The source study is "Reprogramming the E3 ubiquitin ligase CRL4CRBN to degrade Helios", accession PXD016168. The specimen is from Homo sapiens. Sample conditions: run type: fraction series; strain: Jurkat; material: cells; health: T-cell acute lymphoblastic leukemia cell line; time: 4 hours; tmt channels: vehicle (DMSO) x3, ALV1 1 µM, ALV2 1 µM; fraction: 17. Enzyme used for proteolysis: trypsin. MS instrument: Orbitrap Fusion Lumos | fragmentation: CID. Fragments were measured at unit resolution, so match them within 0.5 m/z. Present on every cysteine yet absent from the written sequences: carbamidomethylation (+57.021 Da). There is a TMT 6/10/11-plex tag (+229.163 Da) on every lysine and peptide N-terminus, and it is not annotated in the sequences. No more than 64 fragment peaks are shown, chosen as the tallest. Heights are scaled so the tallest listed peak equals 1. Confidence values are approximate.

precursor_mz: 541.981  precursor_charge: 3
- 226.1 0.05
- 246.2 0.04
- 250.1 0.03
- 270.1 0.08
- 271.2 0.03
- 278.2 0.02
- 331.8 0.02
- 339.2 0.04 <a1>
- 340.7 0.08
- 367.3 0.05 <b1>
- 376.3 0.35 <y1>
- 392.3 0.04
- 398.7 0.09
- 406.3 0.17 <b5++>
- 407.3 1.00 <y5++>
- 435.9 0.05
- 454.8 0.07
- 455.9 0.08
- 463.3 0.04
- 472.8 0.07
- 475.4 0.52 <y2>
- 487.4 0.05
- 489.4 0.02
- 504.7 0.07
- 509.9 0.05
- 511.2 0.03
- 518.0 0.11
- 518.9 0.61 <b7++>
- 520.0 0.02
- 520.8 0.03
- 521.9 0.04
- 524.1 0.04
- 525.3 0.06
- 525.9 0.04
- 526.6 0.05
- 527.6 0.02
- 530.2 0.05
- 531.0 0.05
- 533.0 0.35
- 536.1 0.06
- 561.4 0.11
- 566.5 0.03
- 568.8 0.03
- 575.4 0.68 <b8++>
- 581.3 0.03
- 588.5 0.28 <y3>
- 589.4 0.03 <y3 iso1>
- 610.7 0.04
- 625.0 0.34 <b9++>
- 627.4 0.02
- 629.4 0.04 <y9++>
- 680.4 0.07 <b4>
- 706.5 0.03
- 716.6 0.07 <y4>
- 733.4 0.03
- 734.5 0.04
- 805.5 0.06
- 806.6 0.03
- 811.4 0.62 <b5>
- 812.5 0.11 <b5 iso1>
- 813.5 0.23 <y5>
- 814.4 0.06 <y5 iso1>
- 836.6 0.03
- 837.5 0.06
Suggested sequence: HPSEMPQLVK
Reliability: high
Chemical formula: C67[13C]8H124N16[15N]2O19S
Monoisotopic mass: 1622.9220 Da
Cleavages seen: 7 of 9
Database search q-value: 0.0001
Protein match: Elongation factor-like GTPase 1 (EFL1, Q7Z2Z2)
Protein positions: 626-635
Taxon: Homo sapiens
Order not fixed by the main ion series: P2-E4